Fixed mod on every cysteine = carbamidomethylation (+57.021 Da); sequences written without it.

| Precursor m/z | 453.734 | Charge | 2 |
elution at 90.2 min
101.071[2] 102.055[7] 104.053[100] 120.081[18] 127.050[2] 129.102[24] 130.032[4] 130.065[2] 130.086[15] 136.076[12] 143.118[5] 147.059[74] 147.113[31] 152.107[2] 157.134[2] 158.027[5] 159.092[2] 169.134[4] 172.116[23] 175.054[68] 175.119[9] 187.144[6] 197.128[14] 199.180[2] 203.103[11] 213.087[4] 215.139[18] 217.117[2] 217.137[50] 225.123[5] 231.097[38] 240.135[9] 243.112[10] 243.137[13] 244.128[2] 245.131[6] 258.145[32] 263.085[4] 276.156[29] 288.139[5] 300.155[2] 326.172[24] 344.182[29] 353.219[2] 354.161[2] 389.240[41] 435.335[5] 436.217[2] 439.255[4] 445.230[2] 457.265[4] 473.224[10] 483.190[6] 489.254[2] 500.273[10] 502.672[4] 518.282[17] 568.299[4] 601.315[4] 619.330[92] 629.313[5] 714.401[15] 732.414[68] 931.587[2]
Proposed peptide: [Carbamyl]-MLTELEK
Chance of being right: 90%
Elemental formula: C38H67N9O14S | Bonds covered: 6 of 6 | Protein: Protein S100-A8 (S100A8, P05109)
Annotated peaks:
* 104.053 = M immonium
* 619.330 = y5
* 147.059 = a1
* 732.414 = y6
* 175.054 = b1
* 389.240 = y3
* 231.097 = int(TE)
* 258.145 = y2-18
* 147.113 = y1
* 276.156 = y2
* 344.182 = int(LTE)
* 326.172 = int(LTE-18)
* 129.102 = y1-18
* 215.139 = int(LT)
* 518.282 = y4
* 714.401 = y6-18
* 130.086 = y1-17
* 197.128 = int(LT-18)
* 203.103 = int(TE-28)
* 473.224 = int(TELE)
* 500.273 = y4-18
* 102.055 = E immonium
* 187.144 = int(LT-28)
* 288.139 = b2
* 601.315 = y5-18
* 457.265 = int(LTEL)
* 213.087 = int(TE-18)

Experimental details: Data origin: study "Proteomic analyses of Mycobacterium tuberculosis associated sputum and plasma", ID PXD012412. The study's record names Mycobacterium tuberculosis and Homo sapiens. Digestion of the proteins employed trypsin. Run on Q Exactive, fragmented with HCD.